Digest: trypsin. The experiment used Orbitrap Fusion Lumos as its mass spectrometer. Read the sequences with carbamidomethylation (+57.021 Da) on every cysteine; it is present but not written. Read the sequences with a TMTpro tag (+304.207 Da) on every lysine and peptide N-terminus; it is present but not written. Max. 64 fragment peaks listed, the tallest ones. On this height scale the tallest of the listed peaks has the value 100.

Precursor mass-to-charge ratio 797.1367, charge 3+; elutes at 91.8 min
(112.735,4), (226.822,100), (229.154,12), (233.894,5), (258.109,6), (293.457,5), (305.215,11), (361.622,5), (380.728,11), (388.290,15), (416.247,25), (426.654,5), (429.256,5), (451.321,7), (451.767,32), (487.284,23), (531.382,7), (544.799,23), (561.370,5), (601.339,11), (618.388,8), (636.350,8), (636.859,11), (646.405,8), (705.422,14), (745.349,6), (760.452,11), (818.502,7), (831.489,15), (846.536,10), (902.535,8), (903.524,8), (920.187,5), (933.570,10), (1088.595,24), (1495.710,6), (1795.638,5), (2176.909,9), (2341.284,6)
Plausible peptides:
#1 LLDNAAADLAAISGQKPL	very high
Theoretical neutral mass: 2388.3874 Da | Precursor mass error: +0.4 ppm | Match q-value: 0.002 | Neutral mass: 2388.388 Da | Specificity: one end was not made by the enzyme
Annotation:
229.154	y2
258.109	internal-AAD
305.215	cleaved tag
531.382	b2
618.388	internal-GQK
646.405	b3
705.422	internal-SGQK
760.452	b4
831.489	b5
846.536	y5
933.570	y6
1088.595	b8